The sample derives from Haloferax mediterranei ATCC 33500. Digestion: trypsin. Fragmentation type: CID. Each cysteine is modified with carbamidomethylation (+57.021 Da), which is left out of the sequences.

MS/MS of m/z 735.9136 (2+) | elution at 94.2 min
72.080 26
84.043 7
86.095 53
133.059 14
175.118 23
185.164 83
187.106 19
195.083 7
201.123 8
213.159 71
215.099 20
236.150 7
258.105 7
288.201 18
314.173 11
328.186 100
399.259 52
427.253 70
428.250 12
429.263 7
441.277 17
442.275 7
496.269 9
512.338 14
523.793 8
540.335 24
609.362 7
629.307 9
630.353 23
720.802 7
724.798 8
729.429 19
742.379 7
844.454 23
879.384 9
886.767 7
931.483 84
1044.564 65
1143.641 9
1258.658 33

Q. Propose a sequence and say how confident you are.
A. {"LVDVISDVNDLIR": "near certain"}

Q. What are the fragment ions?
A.
| m/z | ion |
|---|---|
| 72.080 | imm(V) |
| 86.095 | imm(L/I) |
| 175.118 | y1 |
| 185.164 | a2 |
| 201.123 | IS internal |
| 213.159 | b2 |
| 288.201 | y2 |
| 328.186 | b3 |
| 399.259 | a4 |
| 427.253 | b4 |
| 540.335 | b5 |
| 609.362 | b6-18 |
| 630.353 | y5 |
| 729.429 | y6 |
| 844.454 | y7 |
| 931.483 | y8 |
| 1044.564 | y9 |
| 1143.641 | y10 |
| 1258.658 | y11 |

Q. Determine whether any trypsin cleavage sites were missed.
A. No missed cleavages.

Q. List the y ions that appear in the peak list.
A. y1, y2, y5, y6, y7, y8, y9, y10 and y11.

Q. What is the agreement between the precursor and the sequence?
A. +2.5 ppm, based on a calculated m/z of 735.9118.